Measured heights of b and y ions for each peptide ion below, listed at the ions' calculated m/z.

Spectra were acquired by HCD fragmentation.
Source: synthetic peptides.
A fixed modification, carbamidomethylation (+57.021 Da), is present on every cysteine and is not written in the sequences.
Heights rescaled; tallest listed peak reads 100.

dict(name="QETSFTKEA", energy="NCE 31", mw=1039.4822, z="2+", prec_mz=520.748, masses=[219.098, 258.108, 347.193, 448.240, 456.719, 476.225, 595.309, 682.341, 783.388], heights=[17, 42, 60, 100, 17, 17, 85, 52, 63], ion=["y2", "b2", "y3", "y4", "y8 2+", "b8 2+", "y5", "y6", "y7"])

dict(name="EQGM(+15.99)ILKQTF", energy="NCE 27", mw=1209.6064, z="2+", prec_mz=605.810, masses=[166.086, 258.108, 267.134, 395.193, 523.287, 636.372, 688.333, 749.456, 816.428, 944.487, 953.512, 1045.535], heights=[100, 21, 79, 13, 96, 43, 13, 23, 13, 17, 64, 11], ion=["y1", "b2", "y2", "y3", "y4", "y5", "b6", "y6", "b7", "b8", "y8", "b9"])

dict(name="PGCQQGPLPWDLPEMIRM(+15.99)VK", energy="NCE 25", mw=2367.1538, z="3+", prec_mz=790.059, masses=[510.272, 566.815, 571.229, 765.894, 838.388, 899.473, 1019.538], heights=[67, 100, 33, 67, 100, 100, 67], ion=["y8 2+", "y9 2+", "b5", "y12 2+", "b8", "y15 2+", "y8"])

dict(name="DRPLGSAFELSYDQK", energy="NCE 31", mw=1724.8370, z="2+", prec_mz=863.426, masses=[147.113, 272.135, 275.171, 390.198, 422.719, 482.272, 487.241, 539.294, 543.783, 553.262, 587.299, 626.326, 640.294, 697.363, 727.862, 753.378, 790.373, 805.912, 844.431, 882.420, 973.474, 1029.489, 1086.558, 1100.526, 1173.590, 1187.558, 1244.579, 1336.653, 1451.680, 1454.716, 1579.739], heights=[32, 25, 51, 30, 4, 5, 11, 3, 3, 16, 6, 4, 26, 20, 3, 14, 2, 27, 22, 6, 74, 4, 31, 2, 27, 3, 5, 26, 100, 9, 10], ion=["y1", "b2", "y2", "y3", "b8 2+", "b4", "b9 2+", "b5", "b10 2+", "y4", "b11 2+", "b6", "y5", "b7", "y13 2+", "y6", "b14 2+", "y14 2+", "b8", "y7", "b9", "y8", "b10", "y9", "b11", "y10", "y11", "b12", "b13", "y13", "b14"])

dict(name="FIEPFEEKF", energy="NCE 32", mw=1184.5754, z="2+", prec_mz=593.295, masses=[166.086, 261.160, 294.181, 398.697, 423.224, 552.266, 699.335, 796.388, 925.430, 1038.514], heights=[59, 74, 36, 11, 18, 17, 13, 100, 36, 12], ion=["y1", "b2", "y2", "y6 2+", "y3", "y4", "y5", "y6", "y7", "y8"])

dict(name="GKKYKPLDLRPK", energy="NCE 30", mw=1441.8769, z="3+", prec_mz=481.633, masses=[147.113, 186.124, 244.166, 257.179, 303.192, 314.219, 351.719, 371.235, 400.267, 408.261, 419.761, 465.774, 477.282, 483.808, 513.351, 565.340, 600.367, 605.377, 628.378, 629.388, 702.430, 741.462, 838.515, 930.541, 966.609, 1129.673], heights=[6, 39, 8, 10, 10, 7, 12, 2, 5, 20, 45, 11, 13, 20, 37, 28, 2, 9, 38, 100, 2, 13, 48, 3, 3, 2], ion=["y1", "b2", "y2", "y4 2+", "b5 2+", "b3", "b6 2+", "y6 2+", "y3", "b7 2+", "y7 2+", "b8 2+", "b4", "y8 2+", "y4", "y9 2+", "b10 2+", "b5", "y5", "y10 2+", "b6", "y6", "y7", "b8", "y8", "y9"])